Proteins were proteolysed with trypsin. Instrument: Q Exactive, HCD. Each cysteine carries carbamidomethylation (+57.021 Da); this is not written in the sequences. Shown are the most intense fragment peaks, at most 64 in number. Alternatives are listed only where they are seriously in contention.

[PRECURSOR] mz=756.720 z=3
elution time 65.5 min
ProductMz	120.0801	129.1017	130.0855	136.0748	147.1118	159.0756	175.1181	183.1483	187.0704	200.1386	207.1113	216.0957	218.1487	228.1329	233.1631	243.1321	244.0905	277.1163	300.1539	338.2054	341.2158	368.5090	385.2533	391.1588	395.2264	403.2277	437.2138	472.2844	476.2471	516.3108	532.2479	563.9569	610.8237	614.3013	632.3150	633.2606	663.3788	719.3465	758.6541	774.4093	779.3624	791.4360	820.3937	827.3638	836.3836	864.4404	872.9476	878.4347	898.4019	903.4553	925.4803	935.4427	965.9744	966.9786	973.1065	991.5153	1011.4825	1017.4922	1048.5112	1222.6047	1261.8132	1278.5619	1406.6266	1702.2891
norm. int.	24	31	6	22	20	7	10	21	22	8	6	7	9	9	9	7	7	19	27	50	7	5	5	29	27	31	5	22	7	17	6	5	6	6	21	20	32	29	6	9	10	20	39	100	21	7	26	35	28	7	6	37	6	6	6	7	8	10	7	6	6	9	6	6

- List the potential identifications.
  1) [Gln->pyro-Glu]-QILGEPIKKDDLDTSCSPIR - almost certain, 99%

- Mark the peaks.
  175.1181 (y1), 207.1113 (b2-H2O), 228.1329 (y4-NH3++), 300.1539 (int(LGE)), 338.2054 (b3), 385.2533 (y3), 395.2264 (b4), 472.2844 (y4), 610.8237 (b11++), 614.3013 (y5-H2O), 632.3150 (y5), 719.3465 (y6), 820.3937 (y7), 872.9476 (y15++), 965.9744 (y17++), 1048.5112 (y9), 1278.5619 (y11)